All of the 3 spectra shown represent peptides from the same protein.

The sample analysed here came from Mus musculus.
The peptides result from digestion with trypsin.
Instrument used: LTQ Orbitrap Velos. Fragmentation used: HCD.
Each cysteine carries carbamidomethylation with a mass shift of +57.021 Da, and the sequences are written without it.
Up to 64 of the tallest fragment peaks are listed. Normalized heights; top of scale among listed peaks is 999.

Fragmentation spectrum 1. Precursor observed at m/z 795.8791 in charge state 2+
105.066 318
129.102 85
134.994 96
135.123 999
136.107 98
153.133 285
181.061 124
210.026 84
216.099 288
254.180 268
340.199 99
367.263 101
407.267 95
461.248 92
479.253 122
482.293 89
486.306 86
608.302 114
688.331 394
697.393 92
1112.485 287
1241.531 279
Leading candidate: SQK[Label:13C(6)]EEDEQEDLTK[Label:13C(6)] (very high)
Fragment assignments:
y1 153.133
y2 254.180
y3 367.263
y4 482.293
y9 1112.485
y10 1241.531
y11^2 688.331
b2 216.099
b4 479.253
b5 608.302
y1-18 135.123
y1-17 136.107
b4-18 461.248

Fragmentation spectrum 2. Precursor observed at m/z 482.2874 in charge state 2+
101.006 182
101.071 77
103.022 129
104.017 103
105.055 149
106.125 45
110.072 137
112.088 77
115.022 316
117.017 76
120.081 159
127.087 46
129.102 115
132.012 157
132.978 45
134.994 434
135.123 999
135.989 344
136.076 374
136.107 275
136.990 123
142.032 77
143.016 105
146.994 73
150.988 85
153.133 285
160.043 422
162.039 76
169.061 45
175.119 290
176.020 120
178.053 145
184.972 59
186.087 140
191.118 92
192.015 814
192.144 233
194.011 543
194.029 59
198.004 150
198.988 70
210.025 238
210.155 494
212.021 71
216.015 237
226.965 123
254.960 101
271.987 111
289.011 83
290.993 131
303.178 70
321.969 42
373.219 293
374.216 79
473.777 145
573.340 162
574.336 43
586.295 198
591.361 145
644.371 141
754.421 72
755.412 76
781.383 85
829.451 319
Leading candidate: K[Label:13C(6)]GQASLYGK[Label:13C(6)] (very high)
Fragment assignments:
y1 153.133
y2 210.155
y3 373.219
y5 573.340
y6 644.371
y8 829.451
b2 192.144
b6 591.361
b7 754.421
y1-18 135.123
y1-17 136.107
y7-17 755.412
b2-17 175.119
b3-17 303.178
b4-17 374.216
b6-17 574.336
parent-17^2 473.777
Q immonium 101.071
Y immonium 136.076

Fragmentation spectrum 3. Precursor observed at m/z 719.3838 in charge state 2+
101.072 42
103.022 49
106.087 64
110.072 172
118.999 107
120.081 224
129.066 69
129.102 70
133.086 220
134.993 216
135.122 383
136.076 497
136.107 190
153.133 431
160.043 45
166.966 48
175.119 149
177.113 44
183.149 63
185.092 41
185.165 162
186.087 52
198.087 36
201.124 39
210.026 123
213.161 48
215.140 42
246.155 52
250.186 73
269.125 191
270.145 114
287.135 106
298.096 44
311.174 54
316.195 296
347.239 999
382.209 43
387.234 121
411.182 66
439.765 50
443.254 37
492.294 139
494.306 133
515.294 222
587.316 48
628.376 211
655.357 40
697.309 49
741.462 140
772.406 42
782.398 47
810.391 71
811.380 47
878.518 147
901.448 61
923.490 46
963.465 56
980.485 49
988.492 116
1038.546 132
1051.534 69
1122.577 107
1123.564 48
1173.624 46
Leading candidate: AGGTLCHILGAAYK[Label:13C(6)] (very high)
Fragment assignments:
y1 153.133
y2 316.195
y3 387.234
y5 515.294
y6 628.376
y7 741.462
y8 878.518
y8^2 439.765
y9 1038.546
y12^2 655.357
b2 129.066
b3 186.087
b4 287.135
b7 697.309
b8 810.391
b9 923.490
b10 980.485
b11 1051.534
b12 1122.577
y1-18 135.122
y1-17 136.107
b4-18 269.125
b5-18 382.209
a2 101.072
a8 782.398
int(TL) 215.140
int(CH) 298.096
int(LCH) 411.182
H immonium 110.072
Y immonium 136.076

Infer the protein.
SWI/SNF complex subunit SMARCC1 (Smarcc1, P97496).

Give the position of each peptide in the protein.
AGGTLCHILGAAYK (113-126), KGQASLYGK (345-353), SQKEEDEQEDLTK (356-368).

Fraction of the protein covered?
36 of 1104 residues covered (3%).